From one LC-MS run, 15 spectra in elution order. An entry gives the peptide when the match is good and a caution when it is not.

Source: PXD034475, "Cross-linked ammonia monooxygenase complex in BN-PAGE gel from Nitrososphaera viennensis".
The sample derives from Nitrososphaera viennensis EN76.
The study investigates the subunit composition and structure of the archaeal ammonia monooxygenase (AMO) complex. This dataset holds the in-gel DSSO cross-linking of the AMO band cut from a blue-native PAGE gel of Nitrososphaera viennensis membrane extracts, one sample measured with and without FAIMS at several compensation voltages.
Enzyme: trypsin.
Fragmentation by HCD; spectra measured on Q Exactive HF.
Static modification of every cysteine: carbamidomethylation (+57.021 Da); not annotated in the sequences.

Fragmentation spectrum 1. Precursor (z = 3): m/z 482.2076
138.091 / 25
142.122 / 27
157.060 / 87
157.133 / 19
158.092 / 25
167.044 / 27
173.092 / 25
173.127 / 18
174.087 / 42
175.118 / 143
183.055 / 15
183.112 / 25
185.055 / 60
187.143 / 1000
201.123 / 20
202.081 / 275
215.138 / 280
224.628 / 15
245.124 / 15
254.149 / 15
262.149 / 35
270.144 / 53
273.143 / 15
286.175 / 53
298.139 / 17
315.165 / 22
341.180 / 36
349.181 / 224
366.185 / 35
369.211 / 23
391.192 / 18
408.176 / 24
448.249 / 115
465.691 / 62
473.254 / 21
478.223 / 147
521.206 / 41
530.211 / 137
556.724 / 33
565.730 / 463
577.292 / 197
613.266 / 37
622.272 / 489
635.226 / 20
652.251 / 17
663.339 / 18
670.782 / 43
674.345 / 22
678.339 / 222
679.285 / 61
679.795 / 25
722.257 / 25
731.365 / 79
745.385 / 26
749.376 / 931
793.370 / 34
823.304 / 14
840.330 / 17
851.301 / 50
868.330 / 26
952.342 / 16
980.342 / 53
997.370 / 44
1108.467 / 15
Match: SNLAEDSEEVSSR, carrying a sodium ion in place of a proton (+21.982 Da) at an undetermined site - strong, 90%
Taxon: Nitrososphaera viennensis
Identified fragments: 158.092: y1-NH3 | 174.087: a2 | 175.118: y1 | 185.055: b2-NH3 | 202.081: b2 | 224.628: y4(2+) | 245.124: y2-NH3 | 262.149: y2 | 298.139: b3-NH3 | 315.165: b3 | 349.181: y3 | 448.249: y4 | 465.691: y8(2+) | 521.206: y9-H2O(2+) | 530.211: y9(2+) | 556.724: y10-H2O(2+) | 565.730: y10(2+) | 577.292: y5 | 613.266: y11-H2O(2+) | 622.272: y11(2+) | 635.226: b6-NH3 | 652.251: b6 | 670.782: y12-NH3(2+) | 722.257: b7-NH3 | 793.370: y7 | 840.330: a8 | 851.301: b8-NH3 | 868.330: b8 | 980.342: b9-NH3 | 997.370: b9

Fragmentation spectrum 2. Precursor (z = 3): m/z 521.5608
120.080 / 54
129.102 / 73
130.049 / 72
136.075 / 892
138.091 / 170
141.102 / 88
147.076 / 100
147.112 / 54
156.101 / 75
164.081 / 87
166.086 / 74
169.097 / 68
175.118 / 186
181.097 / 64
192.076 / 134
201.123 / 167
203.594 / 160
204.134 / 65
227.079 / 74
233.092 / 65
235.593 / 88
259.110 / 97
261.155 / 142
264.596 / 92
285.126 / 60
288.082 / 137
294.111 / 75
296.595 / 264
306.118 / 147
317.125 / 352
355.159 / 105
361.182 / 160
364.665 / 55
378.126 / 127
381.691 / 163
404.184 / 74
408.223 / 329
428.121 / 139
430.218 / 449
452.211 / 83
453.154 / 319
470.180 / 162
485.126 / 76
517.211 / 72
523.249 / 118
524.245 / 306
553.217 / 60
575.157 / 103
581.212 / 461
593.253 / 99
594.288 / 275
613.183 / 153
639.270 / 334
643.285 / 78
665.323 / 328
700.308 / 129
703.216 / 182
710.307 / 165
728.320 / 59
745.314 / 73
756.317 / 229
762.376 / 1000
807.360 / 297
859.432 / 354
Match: YNDK[Lactyl]YPADYADR - weak, 55%
Identified fragments: 136.075: imm Y | 175.118: y1 | 181.097: y3(2+) | 361.182: y3 | 404.184: y7(2+) | 524.245: y4 | 593.253: b4 | 639.270: y5 | 643.285: y10(2+) | 700.308: y11(2+) | 710.307: y6 | 728.320: a5 | 756.317: b5 | 807.360: y7

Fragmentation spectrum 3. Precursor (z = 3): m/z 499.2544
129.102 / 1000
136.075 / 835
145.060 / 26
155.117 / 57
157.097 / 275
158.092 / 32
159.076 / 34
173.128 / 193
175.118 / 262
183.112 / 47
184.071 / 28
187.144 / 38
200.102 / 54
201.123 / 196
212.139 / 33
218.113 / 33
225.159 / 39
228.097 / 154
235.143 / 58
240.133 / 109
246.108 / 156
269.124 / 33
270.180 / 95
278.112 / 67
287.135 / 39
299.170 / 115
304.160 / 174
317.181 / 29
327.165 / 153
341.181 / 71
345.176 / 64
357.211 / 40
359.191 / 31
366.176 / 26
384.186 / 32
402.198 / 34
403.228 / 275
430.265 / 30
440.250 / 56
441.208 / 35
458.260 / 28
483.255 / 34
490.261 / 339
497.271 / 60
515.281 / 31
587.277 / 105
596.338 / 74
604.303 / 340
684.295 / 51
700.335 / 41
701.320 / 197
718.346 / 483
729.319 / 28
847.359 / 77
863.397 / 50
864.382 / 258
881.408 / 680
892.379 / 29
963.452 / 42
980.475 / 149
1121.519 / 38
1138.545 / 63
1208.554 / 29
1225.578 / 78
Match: GVISGTVYNNSVER isolated at M+1 - very strong, 99%
Explained intensity: 85% | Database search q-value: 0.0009 | Taxon: Nitrososphaera viennensis
Identified fragments: 129.102: a2 | 136.075: imm Y | 145.060: int. SG | 157.097: b2 | 158.092: y1-NH3 | 159.076: int. GT | 173.128: int. IS-CO | 175.118: y1 | 183.112: int. IS-H2O | 201.123: int. IS | 228.097: int. SGT-H2O | 246.108: int. SGT | 270.180: b3 | 278.112: int. YN | 287.135: y2-NH3 | 304.160: y2 | 345.176: int. SGTV | 357.211: b4 | 359.191: int. ISGT | 403.228: y3 | 441.208: y7(2+) | 490.261: y4 | 497.271: b6-H2O | 515.281: b6 | 587.277: y5-NH3 | 596.338: b7-H2O | 604.303: y5 | 700.335: y6-H2O | 701.320: y6-NH3 | 718.346: y6 | 863.397: y7-H2O | 864.382: y7-NH3 | 881.408: y7 | 963.452: y8-NH3 | 980.475: y8 | 1121.519: y10-NH3 | 1138.545: y10 | 1208.554: y11-NH3 | 1225.578: y11

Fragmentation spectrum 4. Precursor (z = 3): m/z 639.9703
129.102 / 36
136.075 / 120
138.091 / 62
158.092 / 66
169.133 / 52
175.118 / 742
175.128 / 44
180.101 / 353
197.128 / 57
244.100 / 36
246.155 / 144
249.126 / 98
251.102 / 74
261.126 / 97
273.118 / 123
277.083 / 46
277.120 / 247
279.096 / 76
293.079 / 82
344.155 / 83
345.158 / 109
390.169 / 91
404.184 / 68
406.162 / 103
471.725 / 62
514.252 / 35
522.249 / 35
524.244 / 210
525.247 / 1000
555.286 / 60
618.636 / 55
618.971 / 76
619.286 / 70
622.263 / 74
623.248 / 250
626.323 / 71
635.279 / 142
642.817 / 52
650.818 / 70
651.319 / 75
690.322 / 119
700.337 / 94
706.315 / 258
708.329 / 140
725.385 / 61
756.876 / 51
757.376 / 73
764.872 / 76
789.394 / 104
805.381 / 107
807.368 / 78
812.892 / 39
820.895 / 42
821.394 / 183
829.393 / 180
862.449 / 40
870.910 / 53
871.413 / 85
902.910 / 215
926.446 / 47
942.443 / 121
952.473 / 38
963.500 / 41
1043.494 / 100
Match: IM[Oxidation]ELDGSITHVAPM[Dioxidation]EAR - strong, 85%
Explained intensity: 40% | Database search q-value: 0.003 | Taxon: Nitrososphaera viennensis
Identified fragments: 158.092: y1-NH3 | 175.118: y1 | 197.128: b2-CH4SO | 246.155: y2 | 261.126: b2 | 390.169: b3 | 471.725: y8(2+) | 522.249: y9(2+) | 618.636: p-CH4SO(3+) | 618.971: p-CH4SO(3+) isotope | 635.279: y5 | 650.818: y12(2+) | 651.319: y12(2+) isotope | 706.315: y6 | 708.329: y13(2+) | 764.872: y14(2+) | 805.381: y7 | 829.393: y15(2+) | 870.910: y16-CH4SO(2+) | 871.413: y16-CH4SO(2+) isotope | 902.910: y16(2+) | 942.443: y8 | 1043.494: y9

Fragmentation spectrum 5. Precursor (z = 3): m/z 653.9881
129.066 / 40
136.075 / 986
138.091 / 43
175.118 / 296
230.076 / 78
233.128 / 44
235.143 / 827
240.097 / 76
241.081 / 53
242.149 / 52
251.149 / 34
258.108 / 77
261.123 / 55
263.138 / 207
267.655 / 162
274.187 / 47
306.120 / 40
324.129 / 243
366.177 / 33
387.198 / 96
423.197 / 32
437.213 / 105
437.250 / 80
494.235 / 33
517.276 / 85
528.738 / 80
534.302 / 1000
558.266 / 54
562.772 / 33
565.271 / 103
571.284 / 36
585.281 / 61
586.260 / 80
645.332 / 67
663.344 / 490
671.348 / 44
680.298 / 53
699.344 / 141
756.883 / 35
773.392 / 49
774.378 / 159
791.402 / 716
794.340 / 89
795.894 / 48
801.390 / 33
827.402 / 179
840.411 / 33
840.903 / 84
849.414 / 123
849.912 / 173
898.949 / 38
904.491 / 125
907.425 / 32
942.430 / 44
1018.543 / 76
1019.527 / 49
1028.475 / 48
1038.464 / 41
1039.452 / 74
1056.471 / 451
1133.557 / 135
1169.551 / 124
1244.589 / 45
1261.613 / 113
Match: YVADHIQN[Deamidated]NIQEPYVR - strong, 95%; YVADHIQNN[Deamidated]IQEPYVR - very weak, 5%
Explained intensity: 92% | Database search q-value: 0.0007 | Taxon: Nitrososphaera viennensis
Identified fragments for the leading candidate: 136.075: imm Y | 175.118: y1 | 230.076: int. N[Deamidated]N | 233.128: int. PY-CO | 235.143: a2 | 240.097: int. QE-H2O | 242.149: int. IQ | 251.149: int. HI | 258.108: int. QE | 261.123: int. PY | 263.138: b2 | 267.655: y4(2+) | 274.187: y2 | 324.129: int. ADH | 366.177: int. DHI | 387.198: y6-H2O(2+) | 423.197: int. VADH | 437.213: int. ADHI | 437.250: y3 | 494.235: int. DHIQ | 517.276: y4-NH3 | 528.738: b9(2+) | 534.302: y4 | 558.266: a5 | 585.281: b10(2+) | 586.260: b5 | 645.332: y5-H2O | 663.344: y5 | 671.348: a6 | 699.344: b6 | 773.392: y6-H2O | 774.378: y6-NH3 | 791.402: y6 | 827.402: b7 | 840.411: y14-H2O(2+) | 840.903: y14-NH3(2+) | 849.414: y14(2+) | 849.912: y14(2+) isotope | 898.949: y15(2+) | 904.491: y7 | 942.430: b8 | 1028.475: a9 | 1038.464: b9-H2O | 1039.452: b9-NH3 | 1056.471: b9 | 1133.557: y9 | 1169.551: b10 | 1244.589: y10-NH3 | 1261.613: y10

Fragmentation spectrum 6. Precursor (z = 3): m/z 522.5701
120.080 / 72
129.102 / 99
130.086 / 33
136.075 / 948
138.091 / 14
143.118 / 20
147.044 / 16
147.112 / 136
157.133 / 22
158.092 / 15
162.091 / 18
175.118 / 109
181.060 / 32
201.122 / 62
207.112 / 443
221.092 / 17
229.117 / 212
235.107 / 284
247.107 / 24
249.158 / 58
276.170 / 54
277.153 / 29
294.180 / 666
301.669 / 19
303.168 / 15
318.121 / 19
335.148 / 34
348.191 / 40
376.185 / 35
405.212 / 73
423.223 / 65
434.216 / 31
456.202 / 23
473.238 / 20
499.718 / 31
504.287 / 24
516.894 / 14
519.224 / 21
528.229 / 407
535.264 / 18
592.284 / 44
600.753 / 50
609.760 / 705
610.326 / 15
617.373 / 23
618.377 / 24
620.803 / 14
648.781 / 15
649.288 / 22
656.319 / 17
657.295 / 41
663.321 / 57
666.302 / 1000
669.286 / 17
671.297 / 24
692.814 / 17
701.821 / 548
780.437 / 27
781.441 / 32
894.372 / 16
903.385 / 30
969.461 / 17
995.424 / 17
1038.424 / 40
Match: YALYGSPEAGTVCR + a sodium ion in place of a proton (+21.982 Da) (site open) - strong, 90%
Taxon: Nitrososphaera viennensis
Identified fragments: 136.075: imm Y | 158.092: y1-NH3 | 175.118: y1 | 201.122: int. TV | 207.112: a2 | 221.092: int. YG | 235.107: b2 | 249.158: int. LY-CO | 277.153: int. LY | 318.121: y2-NH3 | 335.148: y2 | 348.191: b3 | 405.212: int. ALYG | 434.216: y3 | 456.202: y8(2+) | 499.718: y9(2+) | 516.894: p-NH3(3+) | 519.224: y10-H2O(2+) | 528.229: y10(2+) | 535.264: y4 | 592.284: y5 | 600.753: y11-H2O(2+) | 609.760: y11(2+) | 657.295: y12-H2O(2+) | 663.321: y6 | 666.302: y12(2+) | 692.814: y13-H2O(2+) | 701.821: y13(2+) | 894.372: y8-NH3 | 903.385: b8 | 1038.424: y10-NH3

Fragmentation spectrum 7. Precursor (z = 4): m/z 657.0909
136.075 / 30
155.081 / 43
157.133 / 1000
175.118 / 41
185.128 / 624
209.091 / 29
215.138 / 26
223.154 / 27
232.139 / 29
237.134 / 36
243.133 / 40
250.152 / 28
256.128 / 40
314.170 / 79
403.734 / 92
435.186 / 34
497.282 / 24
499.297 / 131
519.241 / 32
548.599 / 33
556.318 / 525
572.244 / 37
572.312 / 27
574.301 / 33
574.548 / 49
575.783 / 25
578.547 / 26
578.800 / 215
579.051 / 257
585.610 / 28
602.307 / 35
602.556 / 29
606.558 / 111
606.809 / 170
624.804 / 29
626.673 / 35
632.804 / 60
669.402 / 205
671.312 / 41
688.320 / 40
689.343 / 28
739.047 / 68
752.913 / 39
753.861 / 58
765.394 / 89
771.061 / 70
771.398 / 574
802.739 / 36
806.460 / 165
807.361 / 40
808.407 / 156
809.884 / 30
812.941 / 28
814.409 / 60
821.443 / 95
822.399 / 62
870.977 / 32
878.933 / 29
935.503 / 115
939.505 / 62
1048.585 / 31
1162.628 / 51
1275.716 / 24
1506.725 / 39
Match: no peptide assigned

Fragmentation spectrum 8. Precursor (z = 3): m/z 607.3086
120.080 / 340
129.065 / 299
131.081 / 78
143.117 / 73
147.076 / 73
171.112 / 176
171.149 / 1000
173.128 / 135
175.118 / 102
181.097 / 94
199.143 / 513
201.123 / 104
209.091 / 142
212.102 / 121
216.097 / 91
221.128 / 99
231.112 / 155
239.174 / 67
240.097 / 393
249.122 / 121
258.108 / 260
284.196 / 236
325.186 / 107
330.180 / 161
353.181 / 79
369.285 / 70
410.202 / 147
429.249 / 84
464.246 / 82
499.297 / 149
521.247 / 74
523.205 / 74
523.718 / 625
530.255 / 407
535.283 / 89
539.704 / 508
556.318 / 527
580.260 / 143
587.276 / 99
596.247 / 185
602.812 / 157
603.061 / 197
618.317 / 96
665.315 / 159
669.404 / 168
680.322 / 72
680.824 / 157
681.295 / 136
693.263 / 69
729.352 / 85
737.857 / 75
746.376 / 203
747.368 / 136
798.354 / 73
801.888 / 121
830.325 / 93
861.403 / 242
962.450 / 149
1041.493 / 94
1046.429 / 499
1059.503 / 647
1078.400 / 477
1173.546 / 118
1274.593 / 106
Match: VVFTVTNPTDQT[Dehydrated]ATTSR - moderate, 80%; VVFTVTNPTD[Dehydrated]QTATTSR - very weak, 5%
Taxon: Nitrososphaera viennensis
Identified fragments for the leading candidate: 120.080: imm F | 171.149: a2 | 175.118: y1 | 199.143: b2 | 429.249: b4-H2O | 464.246: y4 | 521.247: y10-H2O(2+) | 530.255: y10(2+) | 535.283: y5 | 587.276: y11(2+) | 618.317: y6 | 729.352: y7-NH3 | 737.857: y14(2+) | 746.376: y7 | 861.403: y8 | 962.450: y9 | 1041.493: y10-H2O | 1059.503: y10 | 1173.546: y11 | 1274.593: y12

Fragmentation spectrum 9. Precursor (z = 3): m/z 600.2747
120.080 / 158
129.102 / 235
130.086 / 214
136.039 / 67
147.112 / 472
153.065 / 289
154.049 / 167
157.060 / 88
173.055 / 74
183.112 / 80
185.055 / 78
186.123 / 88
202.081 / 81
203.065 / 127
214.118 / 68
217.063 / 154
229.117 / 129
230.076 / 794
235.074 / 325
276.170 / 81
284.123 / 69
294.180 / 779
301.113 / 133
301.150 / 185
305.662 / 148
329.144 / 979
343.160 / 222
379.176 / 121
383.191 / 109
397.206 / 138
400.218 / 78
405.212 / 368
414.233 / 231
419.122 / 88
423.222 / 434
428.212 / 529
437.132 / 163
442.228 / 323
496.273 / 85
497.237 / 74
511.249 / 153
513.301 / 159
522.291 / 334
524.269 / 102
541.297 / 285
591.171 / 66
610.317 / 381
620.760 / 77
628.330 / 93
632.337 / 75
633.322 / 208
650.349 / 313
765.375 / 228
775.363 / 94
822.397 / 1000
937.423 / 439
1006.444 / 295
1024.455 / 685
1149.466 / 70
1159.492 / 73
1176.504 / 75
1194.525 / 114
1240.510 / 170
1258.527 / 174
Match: IN[Deamidated]NVVSM[Oxidation]SDGDQVEFK - strong, 95%
Explained intensity: 87% | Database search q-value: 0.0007 | Taxon: Nitrososphaera viennensis
Identified fragments: 120.080: imm F | 129.102: y1-H2O | 130.086: y1-NH3 | 147.112: y1 | 173.055: int. DG | 185.055: int. SD-H2O | 186.123: int. NV-CO | 202.081: int. N[Deamidated]N-CO | 203.065: int. SD | 214.118: int. NV | 217.063: int. SM[Oxidation]-H2O | 229.117: b2 | 230.076: int. N[Deamidated]N | 235.074: int. SM[Oxidation] | 276.170: y2-H2O | 294.180: y2 | 301.113: int. GDQ | 329.144: int. N[Deamidated]NV | 343.160: b3 | 383.191: y6(2+) | 400.218: int. NVVS | 405.212: y3-H2O | 414.233: a4 | 423.222: y3 | 428.212: int. N[Deamidated]NVV | 437.132: int. SM[Oxidation]SD | 442.228: b4 | 513.301: a5 | 522.291: y4 | 524.269: b5-NH3 | 541.297: b5 | 610.317: b6-H2O | 620.760: y11-H2O(2+) | 628.330: b6 | 632.337: y5-H2O | 633.322: y5-NH3 | 650.349: y5 | 765.375: y6 | 775.363: b7 | 822.397: y7 | 937.423: y8 | 1006.444: y9-H2O | 1024.455: y9 | 1149.466: b11 | 1194.525: y11-CH4SO | 1240.510: y11-H2O | 1258.527: y11

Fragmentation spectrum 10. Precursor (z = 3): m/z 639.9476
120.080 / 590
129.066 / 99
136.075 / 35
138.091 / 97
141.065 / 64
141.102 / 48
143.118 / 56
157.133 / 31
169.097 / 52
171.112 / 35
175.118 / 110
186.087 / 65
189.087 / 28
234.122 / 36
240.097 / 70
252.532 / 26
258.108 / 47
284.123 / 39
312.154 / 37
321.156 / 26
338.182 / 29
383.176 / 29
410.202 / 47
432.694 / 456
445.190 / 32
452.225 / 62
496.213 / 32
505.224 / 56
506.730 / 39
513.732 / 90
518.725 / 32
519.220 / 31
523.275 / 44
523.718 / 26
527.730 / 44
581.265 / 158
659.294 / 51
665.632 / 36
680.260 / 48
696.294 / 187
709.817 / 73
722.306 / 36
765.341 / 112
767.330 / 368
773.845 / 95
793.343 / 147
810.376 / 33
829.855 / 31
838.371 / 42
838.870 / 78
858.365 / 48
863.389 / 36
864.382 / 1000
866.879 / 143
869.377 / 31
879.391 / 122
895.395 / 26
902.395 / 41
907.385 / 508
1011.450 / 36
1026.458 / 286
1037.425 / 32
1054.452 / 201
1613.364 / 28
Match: unassigned

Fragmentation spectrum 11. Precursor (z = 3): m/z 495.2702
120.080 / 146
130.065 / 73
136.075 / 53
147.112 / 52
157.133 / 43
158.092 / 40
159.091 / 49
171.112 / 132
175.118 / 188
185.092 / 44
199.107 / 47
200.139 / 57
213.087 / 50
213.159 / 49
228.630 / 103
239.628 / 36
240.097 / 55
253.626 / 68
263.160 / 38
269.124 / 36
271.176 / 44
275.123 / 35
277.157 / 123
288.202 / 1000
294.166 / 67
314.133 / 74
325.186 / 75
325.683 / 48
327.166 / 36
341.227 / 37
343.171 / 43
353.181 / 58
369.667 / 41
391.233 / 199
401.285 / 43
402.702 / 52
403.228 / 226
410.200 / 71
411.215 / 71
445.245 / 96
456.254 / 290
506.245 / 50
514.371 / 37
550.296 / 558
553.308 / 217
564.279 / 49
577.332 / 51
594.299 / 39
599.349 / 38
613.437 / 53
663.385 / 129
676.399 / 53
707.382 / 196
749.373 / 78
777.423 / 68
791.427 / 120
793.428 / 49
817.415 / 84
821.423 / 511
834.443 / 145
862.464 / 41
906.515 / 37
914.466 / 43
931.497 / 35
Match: LARDPPGNIFDIR - very strong, 99%
Explained intensity: 68% | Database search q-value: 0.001 | Taxon: Nitrososphaera viennensis | Peptide ends: one end was not made by the enzyme
Identified fragments: 120.080: imm F | 157.133: a2 | 158.092: y1-NH3 | 175.118: y1 | 185.092: int. DP-CO | 213.087: int. DP | 228.630: b4(2+) | 269.124: int. PGN | 271.176: y2-NH3 | 277.157: b5(2+) | 288.202: y2 | 325.683: b6(2+) | 341.227: b3 | 343.171: int. ARD | 402.702: b8-NH3(2+) | 403.228: y3 | 411.215: b8(2+) | 456.254: b4 | 550.296: y4 | 553.308: b5 | 663.385: y5 | 707.382: b7 | 777.423: y6 | 793.428: a8 | 817.415: y7-NH3 | 821.423: b8 | 834.443: y7 | 914.466: y8-NH3 | 931.497: y8

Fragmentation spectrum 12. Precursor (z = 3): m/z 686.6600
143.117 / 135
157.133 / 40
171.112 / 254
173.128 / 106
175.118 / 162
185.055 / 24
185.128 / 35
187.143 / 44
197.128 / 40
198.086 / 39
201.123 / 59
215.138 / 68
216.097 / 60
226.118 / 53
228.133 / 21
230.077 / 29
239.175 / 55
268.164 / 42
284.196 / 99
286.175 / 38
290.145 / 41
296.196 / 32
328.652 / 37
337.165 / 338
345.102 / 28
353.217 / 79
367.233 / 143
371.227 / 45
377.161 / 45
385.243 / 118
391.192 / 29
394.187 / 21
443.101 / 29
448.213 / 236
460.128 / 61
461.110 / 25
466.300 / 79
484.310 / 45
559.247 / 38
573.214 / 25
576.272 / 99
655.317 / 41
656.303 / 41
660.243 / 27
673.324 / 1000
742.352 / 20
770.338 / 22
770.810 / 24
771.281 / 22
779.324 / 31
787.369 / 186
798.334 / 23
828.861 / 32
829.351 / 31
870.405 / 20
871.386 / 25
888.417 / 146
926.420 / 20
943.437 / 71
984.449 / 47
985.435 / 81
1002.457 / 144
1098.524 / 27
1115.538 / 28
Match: VAITVN[Deamidated]DNDLNTNPQGTDR - weak, 55%; VAITVNDN[Deamidated]DLNTNPQGTDR - weak, 40%
Taxon: Nitrososphaera viennensis
Identified fragments for the leading candidate: 143.117: a2 | 157.133: int. AI-CO | 171.112: b2 | 173.128: int. TV-CO | 175.118: y1 | 185.128: int. AI | 187.143: int. IT-CO | 197.128: int. IT-H2O | 201.123: int. TV | 215.138: int. IT | 216.097: y4-NH3(2+) | 226.118: int. PQ | 228.133: int. LN | 230.077: int. DN | 268.164: int. AIT-H2O | 284.196: b3 | 286.175: int. AIT | 290.145: y2 | 328.652: y6-NH3(2+) | 337.165: y6(2+) | 345.102: int. N[Deamidated]DN | 367.233: b4-H2O | 385.243: b4 | 391.192: y3 | 394.187: y7(2+) | 448.213: y4 | 460.128: int. N[Deamidated]DND | 466.300: b5-H2O | 484.310: b5 | 559.247: y5-NH3 | 576.272: y5 | 655.317: y6-H2O | 656.303: y6-NH3 | 673.324: y6 | 770.338: y7-NH3 | 779.324: y14-NH3(2+) | 787.369: y7 | 828.861: y15-NH3(2+) | 870.405: y8-H2O | 871.386: y8-NH3 | 888.417: y8 | 943.437: b9 | 984.449: y9-H2O | 985.435: y9-NH3 | 1002.457: y9 | 1115.538: y10

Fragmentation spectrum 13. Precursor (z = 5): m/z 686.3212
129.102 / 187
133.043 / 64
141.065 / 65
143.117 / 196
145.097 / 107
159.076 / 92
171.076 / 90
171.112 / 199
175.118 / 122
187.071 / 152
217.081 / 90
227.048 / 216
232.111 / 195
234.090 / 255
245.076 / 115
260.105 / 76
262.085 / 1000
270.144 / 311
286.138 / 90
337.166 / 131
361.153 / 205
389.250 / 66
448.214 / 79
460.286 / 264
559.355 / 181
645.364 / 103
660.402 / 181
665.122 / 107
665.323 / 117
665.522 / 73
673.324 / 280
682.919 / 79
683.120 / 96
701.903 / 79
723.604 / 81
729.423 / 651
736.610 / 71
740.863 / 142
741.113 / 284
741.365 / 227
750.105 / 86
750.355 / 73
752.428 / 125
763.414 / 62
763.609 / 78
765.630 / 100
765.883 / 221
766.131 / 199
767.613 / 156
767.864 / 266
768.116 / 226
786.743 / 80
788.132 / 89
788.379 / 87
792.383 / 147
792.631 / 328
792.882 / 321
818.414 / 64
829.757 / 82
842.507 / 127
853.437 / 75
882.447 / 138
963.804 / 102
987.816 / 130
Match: TCVADESAENCDKSLH[Oxidation]TLFGDKLCTVATLR - very weak, 30%
Identified fragments: 133.043: imm C(cam) | 175.118: y1 | 234.090: a2 | 262.085: b2 | 286.138: int. VAD | 361.153: b3 | 389.250: y3 | 448.214: int. FGDK | 460.286: y4 | 559.355: y5 | 660.402: y6 | 682.919: p-NH3(5+) | 683.120: p-NH3(5+) isotope

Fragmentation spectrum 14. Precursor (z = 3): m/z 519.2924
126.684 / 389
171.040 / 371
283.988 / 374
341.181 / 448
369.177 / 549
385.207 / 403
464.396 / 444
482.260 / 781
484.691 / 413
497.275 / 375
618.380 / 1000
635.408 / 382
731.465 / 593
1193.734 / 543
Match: PGDVISQQLASLLSK - strong, 90%
Explained intensity: 53% | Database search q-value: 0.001 | Taxon: Nitrososphaera viennensis
Identified fragments: 341.181: a4 | 369.177: b4 | 385.207: int. GDVI | 482.260: b5 | 618.380: y6 | 731.465: y7

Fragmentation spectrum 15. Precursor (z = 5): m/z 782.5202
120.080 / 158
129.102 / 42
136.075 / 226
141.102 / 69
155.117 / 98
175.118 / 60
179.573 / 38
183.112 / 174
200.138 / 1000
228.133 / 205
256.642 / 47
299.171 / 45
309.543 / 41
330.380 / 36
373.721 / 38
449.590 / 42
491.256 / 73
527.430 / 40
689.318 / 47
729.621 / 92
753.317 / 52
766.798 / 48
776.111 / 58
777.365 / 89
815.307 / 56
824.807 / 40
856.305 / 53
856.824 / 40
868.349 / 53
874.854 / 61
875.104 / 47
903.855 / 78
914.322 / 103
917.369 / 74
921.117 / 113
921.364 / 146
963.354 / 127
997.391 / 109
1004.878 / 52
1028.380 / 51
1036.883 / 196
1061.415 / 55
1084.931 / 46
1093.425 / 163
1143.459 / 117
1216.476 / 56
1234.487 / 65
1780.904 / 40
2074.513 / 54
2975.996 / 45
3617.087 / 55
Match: NIADSKNDNGTDSEYVIFVDDVEDFAEDDM[Oxidation]GSATR and a calcium ion in place of two protons (+37.947 Da), position not fixed by the fragments - weak, 40%
Identified fragments: 120.080: imm F | 136.075: imm Y | 175.118: y1 | 200.138: a2 | 228.133: b2 | 299.171: b3 | 491.256: y5 | 689.318: y7-CH4SO | 753.317: y7 | 856.305: y15(2+) | 868.349: y8 | 963.354: y17(2+) | 997.391: y9 | 1028.380: y18-NH3(2+) | 1036.883: y18(2+) | 1093.425: y19(2+)